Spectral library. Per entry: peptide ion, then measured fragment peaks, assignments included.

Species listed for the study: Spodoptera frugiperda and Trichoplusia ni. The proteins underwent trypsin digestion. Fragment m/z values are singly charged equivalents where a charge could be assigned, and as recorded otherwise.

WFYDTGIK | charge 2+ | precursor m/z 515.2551
843.426;999 y7
696.358;944 y6
159.092;562 imm. W
170.060;460
418.267;429 y4
289.134;412
306.161;323 a2
533.295;247 y5
1012.480;184
234.128;170
984.485;165
317.129;139
147.113;134 y1
130.066;121
132.081;114
317.219;110 y3
261.139;95
837.415;93
136.076;87 imm. Y
437.167;67 int. YDTG
883.421;67
120.081;60 imm. F
522.258;56
130.087;56 y1-NH3
584.238;53
419.158;50
849.417;49
129.103;49 y1-H2O
334.155;49 b2
452.199;48
244.112;46
595.218;45
260.197;45 y2
550.252;43
187.087;42
825.417;40 y7-H2O
753.287;39
881.408;32
387.190;32 int. DTGI
692.375;31
669.327;30
421.257;28
735.276;27
274.103;26 int. DTG
678.369;26
232.112;25
424.204;24
248.107;23
567.223;23
160.077;22
256.093;22 int. DTG-H2O
283.144;21
678.253;20
480.193;19
577.347;18
309.122;18
359.192;18
798.408;17
426.167;16 int. FYD
197.129;16
865.415;15
898.448;15
400.256;14 y4-H2O
698.337;14
Confidence: secure